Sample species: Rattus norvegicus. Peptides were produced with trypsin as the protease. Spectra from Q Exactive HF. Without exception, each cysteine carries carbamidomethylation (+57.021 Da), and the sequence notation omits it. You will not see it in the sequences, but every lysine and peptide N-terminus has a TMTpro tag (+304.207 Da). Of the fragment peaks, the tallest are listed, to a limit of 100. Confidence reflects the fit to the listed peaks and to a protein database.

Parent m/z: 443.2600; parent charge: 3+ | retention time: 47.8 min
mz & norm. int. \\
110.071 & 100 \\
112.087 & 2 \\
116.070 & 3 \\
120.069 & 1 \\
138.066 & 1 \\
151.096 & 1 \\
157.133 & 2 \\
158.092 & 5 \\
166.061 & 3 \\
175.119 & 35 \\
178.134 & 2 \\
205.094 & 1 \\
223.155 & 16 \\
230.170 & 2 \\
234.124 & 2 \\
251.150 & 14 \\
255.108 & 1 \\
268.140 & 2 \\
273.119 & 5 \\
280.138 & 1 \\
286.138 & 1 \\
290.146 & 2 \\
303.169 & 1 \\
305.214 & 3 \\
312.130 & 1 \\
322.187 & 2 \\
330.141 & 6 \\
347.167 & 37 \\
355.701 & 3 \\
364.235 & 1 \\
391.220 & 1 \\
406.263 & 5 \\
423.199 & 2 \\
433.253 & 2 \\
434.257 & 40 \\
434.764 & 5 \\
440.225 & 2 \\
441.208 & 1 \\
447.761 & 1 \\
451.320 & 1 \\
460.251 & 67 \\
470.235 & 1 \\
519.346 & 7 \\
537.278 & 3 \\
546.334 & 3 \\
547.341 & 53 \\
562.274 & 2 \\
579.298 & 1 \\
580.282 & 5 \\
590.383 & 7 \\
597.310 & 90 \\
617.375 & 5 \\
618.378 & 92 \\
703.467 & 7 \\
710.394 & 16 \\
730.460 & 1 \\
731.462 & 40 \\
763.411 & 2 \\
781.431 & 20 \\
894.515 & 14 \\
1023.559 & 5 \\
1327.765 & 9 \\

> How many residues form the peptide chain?
9 residues long.

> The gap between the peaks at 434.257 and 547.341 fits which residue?
The residue matching the gap of 113.084 is leucine or isoleucine (L/I), residue mass 113.084.

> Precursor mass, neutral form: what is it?
A neutral mass of 1326.758 Da follows from (m/z − 1.00728) × 3.

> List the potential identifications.
EIAIHIGDR (secure)

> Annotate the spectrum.
110.071 immonium H, 112.087 immonium R-NH3, 158.092 y1-NH3, 175.119 y1, 223.155 internal IH-CO, 251.150 internal IH, 273.119 y2-NH3, 286.138 internal IGD, 290.146 y2, 305.214 intact tag, 322.187 internal AIH, 330.141 y3-NH3, 347.167 y3, 355.701 y6++, 364.235 internal IHI, 391.220 y7++, 406.263 a1, 423.199 internal HIGD, 434.257 b1, 434.764 b5++, 447.761 y8++, 460.251 y4, 519.346 a2, 547.341 b2, 579.298 y5-H2O, 580.282 y5-NH3, 590.383 a3, 597.310 y5, 618.378 b3, 703.467 a4, 710.394 y6, 731.462 b4, 781.431 y7, 894.515 y8, 1327.765 prec